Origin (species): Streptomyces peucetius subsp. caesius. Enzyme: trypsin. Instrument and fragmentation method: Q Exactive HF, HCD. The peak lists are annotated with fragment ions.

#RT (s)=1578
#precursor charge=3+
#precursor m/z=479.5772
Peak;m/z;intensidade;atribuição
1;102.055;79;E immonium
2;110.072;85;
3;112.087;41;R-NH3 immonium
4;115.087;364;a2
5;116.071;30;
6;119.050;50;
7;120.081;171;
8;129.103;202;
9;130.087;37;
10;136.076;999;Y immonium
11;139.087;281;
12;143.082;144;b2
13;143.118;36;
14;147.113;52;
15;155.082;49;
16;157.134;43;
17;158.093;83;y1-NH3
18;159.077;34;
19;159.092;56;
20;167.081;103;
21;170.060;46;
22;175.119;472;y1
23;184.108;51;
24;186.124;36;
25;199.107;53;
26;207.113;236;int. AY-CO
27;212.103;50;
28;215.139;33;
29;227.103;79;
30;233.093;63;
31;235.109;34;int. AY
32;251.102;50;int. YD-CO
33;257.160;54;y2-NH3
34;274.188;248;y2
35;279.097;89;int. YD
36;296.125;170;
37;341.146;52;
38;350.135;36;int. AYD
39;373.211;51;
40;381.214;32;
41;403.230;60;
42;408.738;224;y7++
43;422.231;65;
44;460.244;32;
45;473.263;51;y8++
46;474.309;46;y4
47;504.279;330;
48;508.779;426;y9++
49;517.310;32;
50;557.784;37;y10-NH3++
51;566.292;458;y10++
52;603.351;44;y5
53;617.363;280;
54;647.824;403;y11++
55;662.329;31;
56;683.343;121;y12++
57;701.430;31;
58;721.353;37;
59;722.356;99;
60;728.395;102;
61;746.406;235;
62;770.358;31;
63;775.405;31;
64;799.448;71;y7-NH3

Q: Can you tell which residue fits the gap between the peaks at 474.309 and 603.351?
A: The gap is 129.042, which matches glutamate (E), residue mass 129.043.

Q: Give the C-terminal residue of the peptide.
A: Arginine, symbol R.

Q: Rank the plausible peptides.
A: AAYDAEGRESIVR
Confidence: confident

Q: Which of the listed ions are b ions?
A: b2.

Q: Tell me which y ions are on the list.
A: y1, y2, y4, y5, y7, y8, y9, y10, y11 and y12.

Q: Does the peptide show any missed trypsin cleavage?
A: n = 1; after R8.

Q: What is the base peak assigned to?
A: The ion observed at m/z 136.076 is Y immonium. It represents the immonium ion of tyrosine.